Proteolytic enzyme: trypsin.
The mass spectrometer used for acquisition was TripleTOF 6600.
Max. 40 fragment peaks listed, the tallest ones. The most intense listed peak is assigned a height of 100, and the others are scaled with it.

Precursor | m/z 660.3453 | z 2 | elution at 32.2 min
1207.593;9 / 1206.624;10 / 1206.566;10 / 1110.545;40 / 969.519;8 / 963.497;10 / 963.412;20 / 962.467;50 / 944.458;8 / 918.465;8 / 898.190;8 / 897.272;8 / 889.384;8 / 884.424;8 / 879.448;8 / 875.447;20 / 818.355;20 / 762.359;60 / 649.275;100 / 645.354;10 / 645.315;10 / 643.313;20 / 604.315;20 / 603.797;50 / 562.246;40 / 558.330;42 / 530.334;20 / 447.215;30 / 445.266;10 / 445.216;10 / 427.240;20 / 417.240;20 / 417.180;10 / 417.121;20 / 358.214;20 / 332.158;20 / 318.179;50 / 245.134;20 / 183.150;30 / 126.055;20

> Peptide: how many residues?
12 residues.

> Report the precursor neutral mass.
A neutral mass of 1318.676 Da follows from (m/z − 1.00728) × 2.

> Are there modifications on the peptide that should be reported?
Nope.

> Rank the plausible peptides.
LPFSLLSDEGNK, very high

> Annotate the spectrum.
m/z 318.179: y3
m/z 447.215: y4
m/z 562.246: y5
m/z 649.275: y6
m/z 762.359: y7
m/z 875.447: y8
m/z 962.467: y9
m/z 603.797: y11++
m/z 358.214: b3
m/z 558.330: b5
m/z 944.458: y9-H2O
m/z 427.240: b4-H2O
m/z 183.150: a2
m/z 530.334: a5
m/z 332.158: int PFS
m/z 645.354: int PFSLLS

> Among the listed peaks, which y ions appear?
y3, y4, y5, y6, y7, y8, y9 and y11.

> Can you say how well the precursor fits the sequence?
-0.6 ppm, based on a calculated m/z of 660.3457.